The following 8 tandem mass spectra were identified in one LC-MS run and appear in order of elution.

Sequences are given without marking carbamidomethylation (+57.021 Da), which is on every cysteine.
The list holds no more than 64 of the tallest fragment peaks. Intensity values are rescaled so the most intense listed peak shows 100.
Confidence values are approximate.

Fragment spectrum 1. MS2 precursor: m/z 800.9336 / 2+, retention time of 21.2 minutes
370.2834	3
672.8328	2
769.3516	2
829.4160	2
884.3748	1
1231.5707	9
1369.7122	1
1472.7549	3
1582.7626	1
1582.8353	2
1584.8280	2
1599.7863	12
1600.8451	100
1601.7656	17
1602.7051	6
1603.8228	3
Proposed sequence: KKLPHLDSYNETR
How sure: fairly high, 90%
Observed mass: 1599.853 Da
Annotated peaks:
370.2834	3	b3
672.8328	2	y11²⁺
769.3516	2	y6
829.4160	2	?
884.3748	1	y7
1231.5707	9	y10
1369.7122	1	?
1472.7549	3	y12
1582.7626	1	?
1582.8353	2	?
1584.8280	2	?
1599.7863	12	?
1600.8451	100	precursor
1601.7656	17	?
1602.7051	6	?
1603.8228	3	?

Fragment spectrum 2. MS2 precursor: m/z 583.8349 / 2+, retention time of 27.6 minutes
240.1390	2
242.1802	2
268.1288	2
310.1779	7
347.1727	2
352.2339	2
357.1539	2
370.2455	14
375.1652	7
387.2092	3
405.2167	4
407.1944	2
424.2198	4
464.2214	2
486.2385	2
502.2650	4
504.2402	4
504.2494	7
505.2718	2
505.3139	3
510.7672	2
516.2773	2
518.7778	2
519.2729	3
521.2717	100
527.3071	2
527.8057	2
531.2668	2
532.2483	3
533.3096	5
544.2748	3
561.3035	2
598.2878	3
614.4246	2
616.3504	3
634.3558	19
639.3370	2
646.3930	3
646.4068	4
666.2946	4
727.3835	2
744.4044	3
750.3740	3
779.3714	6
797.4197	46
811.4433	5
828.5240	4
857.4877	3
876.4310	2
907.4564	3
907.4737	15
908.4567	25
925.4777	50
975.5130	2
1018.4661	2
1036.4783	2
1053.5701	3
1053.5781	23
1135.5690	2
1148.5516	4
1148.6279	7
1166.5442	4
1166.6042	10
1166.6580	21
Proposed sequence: LKQYLPNYK
How sure: high, 99%
Observed mass: 1165.655 Da
Annotated peaks:
240.1390	2	?
242.1802	2	?
268.1288	2	?
310.1779	7	y2
347.1727	2	?
352.2339	2	b3-H2O
357.1539	2	?
370.2455	14	b3
375.1652	7	internal-PNY
387.2092	3	?
405.2167	4	internal-QYL
407.1944	2	y3-NH3
424.2198	4	y3
464.2214	2	?
486.2385	2	?
502.2650	4	b8-NH3²⁺
504.2402	4	?
504.2494	7	y4-NH3
505.2718	2	?
505.3139	3	a4
510.7672	2	?
516.2773	2	b4-NH3
518.7778	2	y8-NH3²⁺
519.2729	3	?
521.2717	100	y4
527.3071	2	?
527.8057	2	?
531.2668	2	?
532.2483	3	?
533.3096	5	b4
544.2748	3	?
561.3035	2	?
598.2878	3	?
614.4246	2	?
616.3504	3	?
634.3558	19	y5
639.3370	2	?
646.3930	3	b5
646.4068	4	?
666.2946	4	?
727.3835	2	?
744.4044	3	?
750.3740	3	?
779.3714	6	?
797.4197	46	y6
811.4433	5	?
828.5240	4	?
857.4877	3	b7
876.4310	2	?
907.4564	3	?
907.4737	15	?
908.4567	25	y7-NH3
925.4777	50	y7
975.5130	2	?
1018.4661	2	?
1036.4783	2	?
1053.5701	3	y8
1053.5781	23	?
1135.5690	2	?
1148.5516	4	?
1148.6279	7	?
1166.5442	4	?
1166.6042	10	?
1166.6580	21	precursor

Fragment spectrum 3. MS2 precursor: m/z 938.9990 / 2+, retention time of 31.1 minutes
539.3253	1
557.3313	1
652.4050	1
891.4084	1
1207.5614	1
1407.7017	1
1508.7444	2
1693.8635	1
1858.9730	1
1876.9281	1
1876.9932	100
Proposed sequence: IAAITSLSTKTEGADEAAK
How sure: fairly high, 90%
Protein: Elongation factor Ts (tsf, A0A3M7L7Q4) | Location: 159-177 | Observed mass: 1875.983 Da
Annotated peaks:
539.3253	1	b6-H2O
557.3313	1	b6
652.4050	1	b7-H2O
891.4084	1	y9
1207.5614	1	?
1407.7017	1	y14
1508.7444	2	y15
1693.8635	1	?
1858.9730	1	?
1876.9281	1	?
1876.9932	100	precursor

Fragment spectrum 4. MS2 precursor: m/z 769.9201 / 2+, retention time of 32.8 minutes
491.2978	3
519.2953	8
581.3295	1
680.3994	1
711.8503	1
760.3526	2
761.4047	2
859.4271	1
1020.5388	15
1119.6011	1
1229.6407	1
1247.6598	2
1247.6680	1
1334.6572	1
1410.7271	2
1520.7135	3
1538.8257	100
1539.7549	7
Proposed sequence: KYGAVPQDVYTGLK
How sure: fairly high, 90%
Observed mass: 1537.826 Da
Annotated peaks:
491.2978	3	a5
519.2953	8	b5
581.3295	1	y5
680.3994	1	y6
711.8503	1	?
760.3526	2	?
761.4047	2	precursor-NH3²⁺
859.4271	1	b8
1020.5388	15	y9
1119.6011	1	y10
1229.6407	1	y12-H2O
1247.6598	2	y12
1247.6680	1	?
1334.6572	1	?
1410.7271	2	y13
1520.7135	3	?
1538.8257	100	precursor
1539.7549	7	?

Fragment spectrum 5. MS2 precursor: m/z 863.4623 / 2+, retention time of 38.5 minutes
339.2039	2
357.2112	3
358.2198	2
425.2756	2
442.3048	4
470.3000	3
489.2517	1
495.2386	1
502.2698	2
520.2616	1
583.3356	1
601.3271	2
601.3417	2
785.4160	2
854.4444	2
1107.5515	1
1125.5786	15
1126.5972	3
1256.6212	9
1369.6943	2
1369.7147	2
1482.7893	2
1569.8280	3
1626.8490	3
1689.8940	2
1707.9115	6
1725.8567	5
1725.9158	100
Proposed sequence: VGSLIMPYKIESSSSK
How sure: fairly high, 90%
Observed mass: 1724.910 Da
Annotated peaks:
339.2039	2	b4-H2O
357.2112	3	b4
358.2198	2	?
425.2756	2	?
442.3048	4	a5
470.3000	3	b5
489.2517	1	?
495.2386	1	y5
502.2698	2	?
520.2616	1	internal-MPYK
583.3356	1	b6-H2O
601.3271	2	?
601.3417	2	b6
785.4160	2	y14²⁺
854.4444	2	precursor-H2O²⁺
1107.5515	1	y10-H2O
1125.5786	15	y10
1126.5972	3	?
1256.6212	9	y11
1369.6943	2	y12
1369.7147	2	?
1482.7893	2	y13
1569.8280	3	y14
1626.8490	3	y15
1689.8940	2	?
1707.9115	6	?
1725.8567	5	?
1725.9158	100	precursor

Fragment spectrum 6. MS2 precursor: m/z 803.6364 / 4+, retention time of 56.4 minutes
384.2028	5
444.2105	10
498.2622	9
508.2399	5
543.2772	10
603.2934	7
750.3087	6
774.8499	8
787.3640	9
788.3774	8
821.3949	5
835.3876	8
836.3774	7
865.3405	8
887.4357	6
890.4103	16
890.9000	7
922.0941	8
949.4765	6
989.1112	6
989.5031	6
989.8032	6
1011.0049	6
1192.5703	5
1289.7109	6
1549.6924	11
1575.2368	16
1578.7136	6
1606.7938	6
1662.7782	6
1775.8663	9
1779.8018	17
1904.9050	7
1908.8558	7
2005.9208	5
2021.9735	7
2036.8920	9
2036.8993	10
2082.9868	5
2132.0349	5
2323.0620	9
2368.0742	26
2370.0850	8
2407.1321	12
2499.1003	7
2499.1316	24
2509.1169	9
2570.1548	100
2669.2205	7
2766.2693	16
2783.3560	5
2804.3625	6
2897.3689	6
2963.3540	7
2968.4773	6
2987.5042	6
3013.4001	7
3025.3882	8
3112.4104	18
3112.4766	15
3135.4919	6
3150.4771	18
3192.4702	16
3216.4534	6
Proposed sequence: VTDNLVAMSEEFNHGIKDFDLNDDTMLK
How sure: fairly high, 90%
Protein: DUF47 domain-containing protein (D1631_14760, A0A3M7LBC6) | Location: 24-51 | Observed mass: 3210.516 Da
Annotated peaks:
384.2028	5	?
444.2105	10	internal-TDNL
498.2622	9	?
508.2399	5	?
543.2772	10	b5
603.2934	7	?
750.3087	6	?
774.8499	8	?
787.3640	9	?
788.3774	8	?
821.3949	5	?
835.3876	8	?
836.3774	7	y7
865.3405	8	?
887.4357	6	?
890.4103	16	y23³⁺
890.9000	7	?
922.0941	8	?
949.4765	6	?
989.1112	6	?
989.5031	6	?
989.8032	6	?
1011.0049	6	?
1192.5703	5	?
1289.7109	6	?
1549.6924	11	?
1575.2368	16	?
1578.7136	6	?
1606.7938	6	?
1662.7782	6	?
1775.8663	9	?
1779.8018	17	?
1904.9050	7	?
1908.8558	7	?
2005.9208	5	y17-NH3
2021.9735	7	?
2036.8920	9	?
2036.8993	10	?
2082.9868	5	?
2132.0349	5	?
2323.0620	9	?
2368.0742	26	y20
2370.0850	8	?
2407.1321	12	?
2499.1003	7	?
2499.1316	24	y21
2509.1169	9	?
2570.1548	100	y22
2669.2205	7	y23
2766.2693	16	?
2783.3560	5	?
2804.3625	6	?
2897.3689	6	?
2963.3540	7	?
2968.4773	6	?
2987.5042	6	?
3013.4001	7	?
3025.3882	8	?
3112.4104	18	y27
3112.4766	15	?
3135.4919	6	?
3150.4771	18	?
3192.4702	16	?
3216.4534	6	?

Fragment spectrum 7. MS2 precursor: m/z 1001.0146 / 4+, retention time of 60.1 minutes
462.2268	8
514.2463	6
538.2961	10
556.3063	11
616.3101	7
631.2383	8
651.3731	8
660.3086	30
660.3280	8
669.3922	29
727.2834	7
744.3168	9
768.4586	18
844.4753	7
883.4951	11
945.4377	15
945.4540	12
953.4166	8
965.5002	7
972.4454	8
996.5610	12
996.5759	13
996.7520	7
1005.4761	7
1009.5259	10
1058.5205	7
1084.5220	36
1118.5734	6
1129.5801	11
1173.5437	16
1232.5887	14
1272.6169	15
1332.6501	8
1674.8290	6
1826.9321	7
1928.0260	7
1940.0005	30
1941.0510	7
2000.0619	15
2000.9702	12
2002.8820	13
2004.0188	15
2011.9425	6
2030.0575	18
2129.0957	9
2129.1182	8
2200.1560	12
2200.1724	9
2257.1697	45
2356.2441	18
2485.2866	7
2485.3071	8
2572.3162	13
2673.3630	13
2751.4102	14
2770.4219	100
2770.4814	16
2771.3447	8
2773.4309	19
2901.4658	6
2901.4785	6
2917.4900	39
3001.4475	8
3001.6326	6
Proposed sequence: ATNDNDIINIFPTSEVGAVTISEYHDLNLPIEETKK
How sure: fairly high, 90%
Observed mass: 4000.029 Da
Annotated peaks:
462.2268	8	?
514.2463	6	?
538.2961	10	?
556.3063	11	?
616.3101	7	?
631.2383	8	b6
651.3731	8	?
660.3086	30	?
660.3280	8	?
669.3922	29	?
727.2834	7	b7-NH3
744.3168	9	b7
768.4586	18	?
844.4753	7	y7
883.4951	11	?
945.4377	15	?
945.4540	12	?
953.4166	8	?
965.5002	7	?
972.4454	8	?
996.5610	12	?
996.5759	13	?
996.7520	7	precursor-NH3⁴⁺
1005.4761	7	?
1009.5259	10	?
1058.5205	7	?
1084.5220	36	b10
1118.5734	6	?
1129.5801	11	?
1173.5437	16	?
1232.5887	14	?
1272.6169	15	?
1332.6501	8	?
1674.8290	6	?
1826.9321	7	?
1928.0260	7	?
1940.0005	30	?
1941.0510	7	?
2000.0619	15	?
2000.9702	12	?
2002.8820	13	?
2004.0188	15	?
2011.9425	6	?
2030.0575	18	y17
2129.0957	9	?
2129.1182	8	y18
2200.1560	12	y19
2200.1724	9	?
2257.1697	45	y20
2356.2441	18	y21
2485.2866	7	y22
2485.3071	8	?
2572.3162	13	y23
2673.3630	13	y24
2751.4102	14	?
2770.4219	100	y25
2770.4814	16	?
2771.3447	8	?
2773.4309	19	?
2901.4658	6	?
2901.4785	6	?
2917.4900	39	y26
3001.4475	8	?
3001.6326	6	?

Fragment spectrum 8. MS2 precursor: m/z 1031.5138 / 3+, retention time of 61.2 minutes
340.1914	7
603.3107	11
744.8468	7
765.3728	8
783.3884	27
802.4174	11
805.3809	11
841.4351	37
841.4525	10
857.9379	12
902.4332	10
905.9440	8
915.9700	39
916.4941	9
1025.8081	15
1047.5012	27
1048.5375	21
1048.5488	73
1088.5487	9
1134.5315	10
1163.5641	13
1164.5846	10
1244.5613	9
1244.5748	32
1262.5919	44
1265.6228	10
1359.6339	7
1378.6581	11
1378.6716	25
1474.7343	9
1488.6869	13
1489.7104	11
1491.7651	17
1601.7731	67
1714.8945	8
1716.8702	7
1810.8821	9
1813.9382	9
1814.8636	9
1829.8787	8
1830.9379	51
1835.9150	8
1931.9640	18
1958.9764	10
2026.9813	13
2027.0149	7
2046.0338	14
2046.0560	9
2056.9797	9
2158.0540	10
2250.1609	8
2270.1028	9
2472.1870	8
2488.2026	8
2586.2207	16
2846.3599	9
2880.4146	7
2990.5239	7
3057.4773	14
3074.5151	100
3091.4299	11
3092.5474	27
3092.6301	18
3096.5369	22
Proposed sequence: VIEFNSDLESQPELLNTDPYGDGWIIK
How sure: fairly high, 90%
Protein: Glycine cleavage system H protein (gcvH, A0A3M7LE55) | Location: 76-102 | Observed mass: 3091.520 Da
Annotated peaks:
340.1914	7	?
603.3107	11	b5
744.8468	7	?
765.3728	8	?
783.3884	27	?
802.4174	11	?
805.3809	11	b7
841.4351	37	?
841.4525	10	?
857.9379	12	?
902.4332	10	?
905.9440	8	?
915.9700	39	y16²⁺
916.4941	9	?
1025.8081	15	?
1047.5012	27	b9
1048.5375	21	?
1048.5488	73	y9
1088.5487	9	?
1134.5315	10	b10
1163.5641	13	y10
1164.5846	10	?
1244.5613	9	?
1244.5748	32	b11-H2O
1262.5919	44	b11
1265.6228	10	?
1359.6339	7	b12
1378.6581	11	y12
1378.6716	25	?
1474.7343	9	y13-NH3
1488.6869	13	b13
1489.7104	11	?
1491.7651	17	y13
1601.7731	67	b14
1714.8945	8	?
1716.8702	7	y15-NH3
1810.8821	9	b16-H2O
1813.9382	9	?
1814.8636	9	?
1829.8787	8	?
1830.9379	51	y16
1835.9150	8	?
1931.9640	18	?
1958.9764	10	y17
2026.9813	13	b18-H2O
2027.0149	7	?
2046.0338	14	y18
2046.0560	9	?
2056.9797	9	?
2158.0540	10	y19-NH3
2250.1609	8	?
2270.1028	9	y20-H2O
2472.1870	8	y22-H2O
2488.2026	8	?
2586.2207	16	y23-H2O
2846.3599	9	?
2880.4146	7	y25
2990.5239	7	?
3057.4773	14	?
3074.5151	100	?
3091.4299	11	?
3092.5474	27	?
3092.6301	18	?
3096.5369	22	?

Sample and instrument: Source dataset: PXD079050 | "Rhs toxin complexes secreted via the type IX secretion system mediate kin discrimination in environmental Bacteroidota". Biological source: Chryseobacterium nematophagum. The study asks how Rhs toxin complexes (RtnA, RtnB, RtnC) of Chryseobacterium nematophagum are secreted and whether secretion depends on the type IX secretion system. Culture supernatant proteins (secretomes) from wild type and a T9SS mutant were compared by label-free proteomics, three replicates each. Conditions of this sample: material: culture supernatant (secreted proteins); time: overnight culture; extract: TCA precipitation. Proteins were proteolysed with trypsin. Acquisition was done on timsTOF HT.